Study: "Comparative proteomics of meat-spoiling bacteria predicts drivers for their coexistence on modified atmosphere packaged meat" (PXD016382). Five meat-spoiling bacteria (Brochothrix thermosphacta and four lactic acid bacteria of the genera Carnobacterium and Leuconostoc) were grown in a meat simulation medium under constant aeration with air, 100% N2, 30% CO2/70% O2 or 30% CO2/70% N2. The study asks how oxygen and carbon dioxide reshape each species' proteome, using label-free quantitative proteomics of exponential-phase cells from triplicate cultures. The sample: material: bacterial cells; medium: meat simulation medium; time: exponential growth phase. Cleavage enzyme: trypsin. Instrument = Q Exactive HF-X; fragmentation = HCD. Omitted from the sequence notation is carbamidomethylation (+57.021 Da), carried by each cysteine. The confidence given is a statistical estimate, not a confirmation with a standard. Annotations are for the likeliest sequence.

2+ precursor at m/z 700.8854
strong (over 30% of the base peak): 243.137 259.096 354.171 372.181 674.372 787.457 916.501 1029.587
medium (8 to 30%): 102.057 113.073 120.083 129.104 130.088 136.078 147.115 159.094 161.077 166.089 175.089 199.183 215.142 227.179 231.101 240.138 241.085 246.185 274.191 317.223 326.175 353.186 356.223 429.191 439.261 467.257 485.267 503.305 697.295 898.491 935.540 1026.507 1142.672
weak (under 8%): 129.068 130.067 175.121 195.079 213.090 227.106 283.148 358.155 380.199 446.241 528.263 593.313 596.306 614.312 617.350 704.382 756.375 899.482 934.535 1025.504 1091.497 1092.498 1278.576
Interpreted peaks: 147.115 y1 +K | 246.185 y2 +V | 317.223 y3 +A | 503.305 y4 +W | 617.350 y5 +N | 674.372 y6 +G | 787.457 y7 +I | 916.501 y8 +E | 1029.587 y9 +L | 1142.672 y10 +L | 259.096 b2 +EE | 372.181 b3 +L | 485.267 b4 +L | 614.312 b5 +E | 129.104 y1-H2O | 130.088 y1-NH3 | 898.491 y8-H2O | 899.482 y8-NH3 | 241.085 b2-H2O | 354.171 b3-H2O | 467.257 b4-H2O | 596.306 b5-H2O | 102.057 a1 | 231.101 a2 | 199.183 int(LL-CO) | 215.142 int(EL-CO) | 227.179 int(LL) | 243.137 int(EL) | 356.223 int(ELL) | 358.155 int(GNW) | 429.191 int(GNWA) | 159.094 Imm-W
Call: EELLEIGNWAVK (prob. 0.99)
Chemical formula: C64H101N15O20; Calculated monoisotopic mass: 1399.7347 Da; Mass error: +15.3 ppm; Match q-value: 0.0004; Residues whose order the peaks leave open: none